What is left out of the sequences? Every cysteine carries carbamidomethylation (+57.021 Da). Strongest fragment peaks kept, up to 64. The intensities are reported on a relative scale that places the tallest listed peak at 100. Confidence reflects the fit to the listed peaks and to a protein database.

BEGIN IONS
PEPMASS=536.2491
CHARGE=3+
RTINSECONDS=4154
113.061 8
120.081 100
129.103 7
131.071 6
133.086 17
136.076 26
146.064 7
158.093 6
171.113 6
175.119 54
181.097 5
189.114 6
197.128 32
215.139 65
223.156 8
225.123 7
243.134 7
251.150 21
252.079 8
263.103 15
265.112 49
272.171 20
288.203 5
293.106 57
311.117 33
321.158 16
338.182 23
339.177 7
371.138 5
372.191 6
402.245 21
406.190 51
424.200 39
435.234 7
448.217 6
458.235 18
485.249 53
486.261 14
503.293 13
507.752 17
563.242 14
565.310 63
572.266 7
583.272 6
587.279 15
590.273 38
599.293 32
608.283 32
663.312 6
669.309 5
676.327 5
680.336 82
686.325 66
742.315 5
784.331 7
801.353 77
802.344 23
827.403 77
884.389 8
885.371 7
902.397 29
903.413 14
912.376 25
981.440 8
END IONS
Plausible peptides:
1) (+42.01)-MHLPSPTDSNFYR (confidence 99%)
Mods: acetylation on the N-terminus | Molecular formula: C71H103N19O22S | Theoretical neutral mass: 1605.7246 Da | Error: +0.6 ppm | Backbone bonds with an ion: 10 of 12 | Taxon: Homo sapiens | Measured neutral mass: 1605.725 Da
Peaks accounted for:
120.08,immonium F
136.08,immonium Y
146.06,a1
158.09,y1-NH3
175.12,y1
223.16,int HL-CO
251.15,int HL
293.11,b2-H2O
311.12,b2
321.16,y2-NH3
338.18,y2
406.19,b3-H2O
424.20,b3
435.23,int HLPS
485.25,y3
583.27,y10-H2O²⁺
590.27,b5-H2O
599.29,y4
608.28,b5
686.33,y5
784.33,y6-NH3
801.35,y6
884.39,y7-H2O
885.37,y7-NH3
902.40,y7
981.44,y8-H2O

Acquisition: Sample species: Homo sapiens. The sample: material: cells; extract: EGFR immunoprecipitate; method: AP-MS, Q Exactive. Digest: trypsin. Fragmented by HCD.